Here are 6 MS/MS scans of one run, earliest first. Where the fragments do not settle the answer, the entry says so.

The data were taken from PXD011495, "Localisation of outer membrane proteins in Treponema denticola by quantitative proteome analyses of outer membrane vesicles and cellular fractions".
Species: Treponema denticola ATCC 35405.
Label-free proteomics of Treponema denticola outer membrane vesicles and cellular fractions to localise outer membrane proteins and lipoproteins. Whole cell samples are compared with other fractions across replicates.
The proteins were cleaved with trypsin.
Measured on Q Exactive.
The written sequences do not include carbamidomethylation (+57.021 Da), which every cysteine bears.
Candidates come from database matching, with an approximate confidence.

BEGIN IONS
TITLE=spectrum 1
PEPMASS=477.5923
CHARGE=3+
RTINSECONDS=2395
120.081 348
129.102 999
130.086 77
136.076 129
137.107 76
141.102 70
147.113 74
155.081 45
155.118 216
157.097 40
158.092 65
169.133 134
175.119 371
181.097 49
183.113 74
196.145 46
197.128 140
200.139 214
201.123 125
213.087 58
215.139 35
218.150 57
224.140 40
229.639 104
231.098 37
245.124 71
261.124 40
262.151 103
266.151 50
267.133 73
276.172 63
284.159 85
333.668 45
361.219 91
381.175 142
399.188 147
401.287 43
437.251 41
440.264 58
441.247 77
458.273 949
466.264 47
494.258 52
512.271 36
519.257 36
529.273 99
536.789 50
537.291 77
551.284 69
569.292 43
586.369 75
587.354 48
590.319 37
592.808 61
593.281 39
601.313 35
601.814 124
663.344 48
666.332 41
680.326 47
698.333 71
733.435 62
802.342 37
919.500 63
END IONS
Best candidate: [+26.0157]-EKDIGEFKPVSR
Match confidence: 90%
Backbone bonds with an ion: 10 of 11; From protein: Protease complex-associated polypeptide (prcA, F7ITJ4); Taxon: Treponema denticola
Explained peaks:
- 120.08: imm(F)
- 158.09: y1-NH3
- 169.13: PV-CO internal
- 175.12: y1
- 197.13: PV internal
- 229.64: y4++
- 245.12: y2-NH3
- 262.15: y2
- 266.15: b2-H2O
- 267.13: b2-NH3
- 276.17: FK internal
- 284.16: b2
- 361.22: y3
- 381.18: b3-H2O
- 399.19: b3
- 440.26: y4-H2O
- 441.25: y4-NH3
- 458.27: y4
- 494.26: b4-H2O
- 512.27: b4
- 551.28: b5-H2O
- 569.29: b5
- 586.37: y5
- 680.33: b6-H2O
- 698.33: b6
- 733.44: y6
- 919.50: y8

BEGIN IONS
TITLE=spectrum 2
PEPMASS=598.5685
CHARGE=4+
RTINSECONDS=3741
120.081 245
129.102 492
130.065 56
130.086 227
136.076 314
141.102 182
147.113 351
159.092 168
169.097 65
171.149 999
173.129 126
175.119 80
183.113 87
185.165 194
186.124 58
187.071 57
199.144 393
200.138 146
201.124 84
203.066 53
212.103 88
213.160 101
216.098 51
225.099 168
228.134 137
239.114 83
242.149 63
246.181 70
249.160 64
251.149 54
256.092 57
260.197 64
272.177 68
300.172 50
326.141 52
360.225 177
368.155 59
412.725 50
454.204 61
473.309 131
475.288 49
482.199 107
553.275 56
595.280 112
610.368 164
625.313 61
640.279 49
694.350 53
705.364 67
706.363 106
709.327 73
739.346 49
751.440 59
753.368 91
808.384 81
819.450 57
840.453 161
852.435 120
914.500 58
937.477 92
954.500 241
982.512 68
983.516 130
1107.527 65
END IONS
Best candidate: VVLWSHTAGVADSINTEHINVK with an M+1 precursor
Match confidence: 90%
Chemical formula: C106H168N30O33; Backbone bonds with an ion: 8 of 21; From protein: Glycerol-3-phosphate dehydrogenase [NAD(P)+] (gpsA, P61748); Taxon: Treponema denticola
Explained peaks:
- 129.10: y1-H2O
- 130.09: y1-NH3
- 147.11: y1
- 159.09: imm(W)
- 171.15: a2
- 199.14: b2
- 228.13: AGV internal
- 246.18: y2
- 360.23: y3
- 368.16: TEH internal
- 473.31: y4
- 482.20: NTEH internal
- 610.37: y5
- 840.45: y7
- 937.48: y8-NH3
- 954.50: y8

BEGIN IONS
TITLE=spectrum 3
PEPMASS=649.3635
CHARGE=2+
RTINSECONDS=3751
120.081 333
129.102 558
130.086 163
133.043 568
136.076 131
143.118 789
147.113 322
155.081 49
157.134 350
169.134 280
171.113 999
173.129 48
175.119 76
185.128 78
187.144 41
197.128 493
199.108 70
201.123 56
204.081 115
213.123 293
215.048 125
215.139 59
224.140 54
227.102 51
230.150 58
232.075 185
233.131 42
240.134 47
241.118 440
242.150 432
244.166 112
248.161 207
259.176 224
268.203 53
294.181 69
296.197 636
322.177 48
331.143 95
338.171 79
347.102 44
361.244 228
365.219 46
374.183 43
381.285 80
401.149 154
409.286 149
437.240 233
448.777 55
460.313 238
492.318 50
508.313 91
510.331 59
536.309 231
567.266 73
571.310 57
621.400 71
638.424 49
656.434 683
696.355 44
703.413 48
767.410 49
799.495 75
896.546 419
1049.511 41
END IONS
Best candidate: GLACPE[+14.0157]PVVLTK
Match confidence: 90%
Chemical formula: C58H100N14O17S; Backbone bonds with an ion: 9 of 11; From protein: UPF0033 domain-containing protein (TDE_2466, Q73JR8); Taxon: Treponema denticola
Explained peaks:
- 129.10: y1-H2O
- 130.09: y1-NH3
- 133.04: imm(C(cam))
- 143.12: a2
- 147.11: y1
- 171.11: b2
- 224.14: b3-H2O
- 230.15: y2-H2O
- 242.15: b3
- 248.16: y2
- 296.20: PVV internal
- 338.17: PE[+14.0157]P internal
- 361.24: y3
- 401.15: CPE[+14.0157] internal
- 437.24: PE[+14.0157]PV internal
- 448.78: y8++
- 460.31: y4
- 510.33: PVVLT internal
- 536.31: PE[+14.0157]PVV internal
- 638.42: y6-H2O
- 656.43: y6
- 799.50: y7
- 896.55: y8

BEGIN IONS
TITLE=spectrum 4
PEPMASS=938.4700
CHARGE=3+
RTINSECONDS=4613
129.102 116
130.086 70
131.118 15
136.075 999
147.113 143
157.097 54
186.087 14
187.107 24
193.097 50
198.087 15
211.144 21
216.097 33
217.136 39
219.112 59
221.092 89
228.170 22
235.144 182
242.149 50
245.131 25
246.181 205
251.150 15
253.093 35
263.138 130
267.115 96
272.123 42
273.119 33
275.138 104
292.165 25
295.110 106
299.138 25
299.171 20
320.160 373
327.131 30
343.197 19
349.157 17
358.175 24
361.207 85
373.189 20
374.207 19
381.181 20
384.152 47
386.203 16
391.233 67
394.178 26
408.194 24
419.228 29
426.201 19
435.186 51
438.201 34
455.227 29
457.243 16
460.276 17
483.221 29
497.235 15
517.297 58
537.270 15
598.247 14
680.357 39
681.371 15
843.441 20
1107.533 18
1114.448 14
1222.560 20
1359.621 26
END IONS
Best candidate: VGYVYMLQSQGLLHDTYYYGVDVK with an M+2 precursor
Match confidence: 90%
Chemical formula: C131H191N29O38S; Backbone bonds with an ion: 12 of 23; From protein: Glycine reductase complex proprotein GrdE2 (grdE-2, Q73KU7); Taxon: Treponema denticola
Explained peaks:
- 129.10: a2
- 130.09: y1-NH3
- 136.08: imm(Y)
- 147.11: y1
- 157.10: b2
- 186.09: QG internal
- 193.10: GY-CO internal
- 198.09: QS-H2O internal
- 216.10: QS internal
- 217.14: ML-CO internal
- 221.09: GY internal
- 228.17: y2-H2O
- 235.14: YV-CO internal
- 242.15: LQ internal
- 245.13: ML internal
- 246.18: y2
- 251.15: LH internal
- 253.09: HD internal
- 263.14: YV internal
- 267.12: YM-CO internal
- 272.12: GVD internal
- 273.12: SQG internal
- 292.17: a3
- 295.11: YM internal
- 299.14: YY-CO internal
- 299.17: QGL internal
- 320.16: b3
- 327.13: YY internal
- 343.20: y3-H2O
- 361.21: y3
- 373.19: MLQ internal
- 384.15: YYG internal
- 386.20: SQGL internal
- 391.23: a4
- 394.18: VYM internal
- 408.19: YML internal
- 419.23: b4
- 426.20: YVY internal
- 435.19: YGVD internal
- 457.24: LQSQ internal
- 460.28: y4
- 483.22: GYVY internal
- 517.30: y5
- 680.36: y6
- 1107.53: y9
- 1222.56: y10
- 1359.62: y11

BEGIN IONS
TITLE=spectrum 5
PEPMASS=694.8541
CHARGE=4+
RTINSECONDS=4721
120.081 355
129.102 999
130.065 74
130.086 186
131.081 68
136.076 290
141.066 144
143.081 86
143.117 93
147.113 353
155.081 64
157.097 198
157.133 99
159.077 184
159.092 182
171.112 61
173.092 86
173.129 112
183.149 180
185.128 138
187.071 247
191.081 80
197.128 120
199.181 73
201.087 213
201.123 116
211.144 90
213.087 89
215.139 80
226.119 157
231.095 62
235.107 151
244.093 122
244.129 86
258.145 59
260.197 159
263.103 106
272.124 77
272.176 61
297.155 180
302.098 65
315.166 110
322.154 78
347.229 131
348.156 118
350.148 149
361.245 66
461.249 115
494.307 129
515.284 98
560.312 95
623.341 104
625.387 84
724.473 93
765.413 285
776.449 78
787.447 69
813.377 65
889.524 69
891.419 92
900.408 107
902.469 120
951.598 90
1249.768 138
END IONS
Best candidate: GVSAITEIFM[+15.9949]HHPDFTPIAAEFSLK with an M+2 precursor
Match confidence: 80%
Explained peaks:
- 120.08: imm(F)
- 129.10: a2
- 130.09: y1-NH3
- 131.08: SA-CO internal
- 141.07: SA-H2O internal
- 143.08: AA internal
- 147.11: y1
- 157.10: b2
- 157.13: AI-CO internal
- 159.08: SA internal
- 173.09: AE-CO internal
- 173.13: SL-CO internal
- 183.15: PI-CO internal
- 185.13: AI internal
- 197.13: IT-H2O internal
- 201.09: AE internal
- 201.12: SL internal
- 211.14: PI internal
- 213.09: PD internal
- 215.14: IT internal
- 226.12: b3-H2O
- 231.10: TE internal
- 235.11: FS internal
- 244.13: b3
- 258.15: VSA internal
- 260.20: y2
- 263.10: DF internal
- 272.12: AAE internal
- 297.16: b4-H2O
- 315.17: b4
- 347.23: y3
- 348.16: AEF internal
- 350.15: HPD internal
- 623.34: y5
- 765.41: y7
- 891.42: b16-H2O++

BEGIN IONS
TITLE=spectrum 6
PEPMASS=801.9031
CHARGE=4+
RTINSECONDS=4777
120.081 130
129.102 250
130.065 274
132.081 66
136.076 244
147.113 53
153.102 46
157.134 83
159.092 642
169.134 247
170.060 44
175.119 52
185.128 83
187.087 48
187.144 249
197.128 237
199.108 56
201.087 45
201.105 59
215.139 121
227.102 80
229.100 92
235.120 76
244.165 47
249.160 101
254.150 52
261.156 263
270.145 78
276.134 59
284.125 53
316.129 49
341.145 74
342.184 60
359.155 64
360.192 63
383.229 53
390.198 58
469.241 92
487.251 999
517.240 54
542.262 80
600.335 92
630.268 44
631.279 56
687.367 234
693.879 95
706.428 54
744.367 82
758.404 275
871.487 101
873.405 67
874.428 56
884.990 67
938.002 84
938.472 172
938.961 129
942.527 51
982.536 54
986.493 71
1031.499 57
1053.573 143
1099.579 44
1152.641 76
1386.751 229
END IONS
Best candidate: SDKWNIELLFKNEEEWEAALASIPEGGK with an M+1 precursor
Match confidence: 95%
Chemical formula: C145H219N35O47; Backbone bonds with an ion: 16 of 27; From protein: Oligopeptidase F (pepF, Q73JD6); Taxon: Treponema denticola
Explained peaks:
- 120.08: imm(F)
- 129.10: y1-H2O
- 147.11: y1
- 157.13: AL-CO internal
- 159.09: imm(W)
- 185.13: AL internal
- 187.09: y4-NH3++
- 199.11: PE-CO internal
- 201.09: EA internal
- 227.10: PE internal
- 261.16: y3
- 284.13: PEG internal
- 316.13: EW internal
- 341.15: PEGG internal
- 390.20: y4
- 469.24: y5-H2O
- 487.25: y5
- 517.24: b4
- 600.34: y6
- 631.28: b5
- 687.37: y7
- 744.37: b6
- 758.40: y8
- 871.49: y9
- 873.41: b7
- 942.53: y10
- 986.49: b8
- 1031.50: b16++
- 1099.58: b9